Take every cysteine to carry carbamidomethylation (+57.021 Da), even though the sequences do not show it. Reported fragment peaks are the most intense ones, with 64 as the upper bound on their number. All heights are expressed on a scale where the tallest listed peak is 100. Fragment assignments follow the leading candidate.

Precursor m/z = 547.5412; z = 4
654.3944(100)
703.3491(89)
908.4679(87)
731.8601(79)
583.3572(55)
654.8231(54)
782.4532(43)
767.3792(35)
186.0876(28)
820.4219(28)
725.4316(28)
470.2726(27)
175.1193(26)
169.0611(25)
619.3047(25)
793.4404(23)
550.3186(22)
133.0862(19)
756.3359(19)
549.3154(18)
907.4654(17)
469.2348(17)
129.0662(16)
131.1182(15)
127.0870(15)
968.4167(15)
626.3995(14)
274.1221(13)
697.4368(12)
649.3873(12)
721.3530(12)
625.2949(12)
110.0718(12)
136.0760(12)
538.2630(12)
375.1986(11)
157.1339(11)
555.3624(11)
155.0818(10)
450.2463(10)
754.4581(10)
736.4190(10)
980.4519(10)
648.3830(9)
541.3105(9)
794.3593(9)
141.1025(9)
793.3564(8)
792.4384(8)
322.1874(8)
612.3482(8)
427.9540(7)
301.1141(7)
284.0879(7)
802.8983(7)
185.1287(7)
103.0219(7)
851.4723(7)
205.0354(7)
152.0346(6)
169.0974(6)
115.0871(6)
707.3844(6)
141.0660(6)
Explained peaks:
- int GP-28, 127.09
- int AG, 129.07
- imm. Y, 136.08
- int PA-28, 141.10
- int GP, 155.08
- int LA-28, 157.13
- int PA, 169.10
- y(1), 175.12
- int LA, 185.13
- y(3), 375.20
- y(12)^3, 469.23
- b(4), 470.27
- y(4), 538.26
- a(5), 555.36
- b(5), 583.36
- y(10)^2, 619.30
- y(5), 625.29
- a(6), 626.40
- b(6), 654.39
- y(11)^2, 654.82
- a(7), 697.44
- y(12)^2, 703.35
- b(7), 725.43
- y(13)^2, 731.86
- a(8), 754.46
- y(6), 756.34
- y(14)^2, 767.38
- b(8), 782.45
- y(15)^2, 802.90
- y(8), 968.42
Suggested sequence: ERLALAAGPALRPDMSYAER (secure, 99%)
Mods: none
Chemical formula: C94H155N29O29S
Theoretical neutral mass: 2186.1266 Da
Bond coverage: 13 of 19
Organism: Homo sapiens
Precursor neutral mass: 2186.136 Da

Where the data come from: The biological source of the sample is Homo sapiens. Sample conditions: strain: U2OS; material: cells; method: Q Exactive HF. Digestion was done with trypsin. Dissociation method: HCD.